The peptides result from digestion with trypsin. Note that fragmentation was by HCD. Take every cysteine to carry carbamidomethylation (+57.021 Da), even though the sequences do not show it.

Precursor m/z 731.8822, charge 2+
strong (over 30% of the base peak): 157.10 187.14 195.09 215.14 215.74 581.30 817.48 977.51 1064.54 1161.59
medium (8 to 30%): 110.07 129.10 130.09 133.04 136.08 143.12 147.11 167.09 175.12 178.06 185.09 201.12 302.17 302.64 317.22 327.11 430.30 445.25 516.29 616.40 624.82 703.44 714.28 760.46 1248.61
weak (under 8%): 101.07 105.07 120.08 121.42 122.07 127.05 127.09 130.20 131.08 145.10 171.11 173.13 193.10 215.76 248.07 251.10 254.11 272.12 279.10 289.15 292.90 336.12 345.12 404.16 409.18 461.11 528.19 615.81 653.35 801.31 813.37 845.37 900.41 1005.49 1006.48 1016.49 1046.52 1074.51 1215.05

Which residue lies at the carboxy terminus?
K = lysine.

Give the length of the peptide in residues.
15 amino acid residues.

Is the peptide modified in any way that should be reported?
No reportable modification.

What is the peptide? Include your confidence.
TLSPSCGGSSVIGIK
Assignment confidence: 99%

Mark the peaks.
147.11 y1, 317.22 y3, 430.30 y4, 616.40 y6, 703.44 y7, 760.46 y8, 817.48 y9, 977.51 y10, 1064.54 y11, 1161.59 y12, 581.30 y12(2+), 1248.61 y13, 624.82 y13(2+), 215.14 b2, 302.17 b3, 129.10 y1-H2O, 130.09 y1-NH3, 1046.52 y11-H2O, 615.81 y13-H2O(2+), 187.14 a2, 143.12 internal IG-CO, 157.10 internal SP-CO, 171.11 internal IG, 173.13 internal LS-CO, 185.09 internal SP, 201.12 internal LS, 248.07 internal SC, 254.11 internal SPS-H2O, 272.12 internal SPS, 327.11 internal PSC-H2O, 345.12 internal PSC, 133.04 Imm-C(cam)

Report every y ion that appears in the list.
y1, y3, y4, y6, y7, y8, y9, y10, y11, y12 and y13.